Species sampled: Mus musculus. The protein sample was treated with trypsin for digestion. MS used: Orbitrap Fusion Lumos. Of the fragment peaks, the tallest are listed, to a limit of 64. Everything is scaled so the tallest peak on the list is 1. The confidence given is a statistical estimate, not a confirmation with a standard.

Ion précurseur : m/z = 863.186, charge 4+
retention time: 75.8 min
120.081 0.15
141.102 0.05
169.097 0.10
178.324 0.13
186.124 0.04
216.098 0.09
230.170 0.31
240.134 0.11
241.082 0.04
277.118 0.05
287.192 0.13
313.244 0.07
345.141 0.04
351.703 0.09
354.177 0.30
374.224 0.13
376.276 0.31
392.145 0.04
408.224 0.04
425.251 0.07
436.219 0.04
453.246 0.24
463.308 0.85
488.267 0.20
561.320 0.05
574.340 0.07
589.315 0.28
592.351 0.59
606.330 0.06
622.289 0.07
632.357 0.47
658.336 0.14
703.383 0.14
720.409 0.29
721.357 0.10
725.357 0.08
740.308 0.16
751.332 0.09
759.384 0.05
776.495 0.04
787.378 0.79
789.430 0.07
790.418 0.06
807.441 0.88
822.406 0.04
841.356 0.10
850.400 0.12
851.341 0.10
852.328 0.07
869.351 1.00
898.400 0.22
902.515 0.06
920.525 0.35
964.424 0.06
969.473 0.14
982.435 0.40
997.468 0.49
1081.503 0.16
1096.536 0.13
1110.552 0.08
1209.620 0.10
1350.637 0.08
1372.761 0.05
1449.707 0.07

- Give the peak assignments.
  m/z 120.081: immonium F
m/z 141.102: internal PA-CO
m/z 169.097: internal PA
m/z 216.098: internal NT
m/z 230.170: whole tag
m/z 240.134: internal PAA
m/z 277.118: internal FE
m/z 287.192: b1
m/z 345.141: internal SQE
m/z 351.703: y4-H2O++
m/z 354.177: internal PAAN
m/z 374.224: b2
m/z 376.276: y1
m/z 392.145: internal FED
m/z 453.246: internal PAANV
m/z 463.308: y2
m/z 488.267: b3
m/z 561.320: a4
m/z 574.340: y3-H2O
m/z 589.315: b4
m/z 592.351: y3
m/z 606.330: internal C(mmts)K(tmt)V
m/z 622.289: internal DC(mmts)K(tmt)
m/z 703.383: y4-NH3
m/z 720.409: y4
m/z 721.357: internal DC(mmts)K(tmt)V
m/z 740.308: b5
m/z 751.332: internal EDC(mmts)K(tmt)
m/z 789.430: y5-H2O
m/z 790.418: y17+++
m/z 807.441: y5
m/z 841.356: a6
m/z 851.341: b6-H2O
m/z 852.328: b6-NH3
m/z 869.351: b6
m/z 902.515: y6-H2O
m/z 920.525: y6
m/z 964.424: b7-H2O
m/z 982.435: b7
m/z 1081.503: b8
m/z 1372.761: y11

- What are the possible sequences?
    (tmt)-GSNTC(triox)ELVFEDC(mmts)K(tmt)VPAANVLSQESK(tmt) | fairly high

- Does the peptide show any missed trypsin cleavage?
  After K13; 1 in total.

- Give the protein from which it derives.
  Isovaleryl-CoA dehydrogenase, mitochondrial (Ivd, Q9JHI5), residues 248 to 272.

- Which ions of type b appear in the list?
  b1, b2, b3, b4, b5, b6, b7 and b8.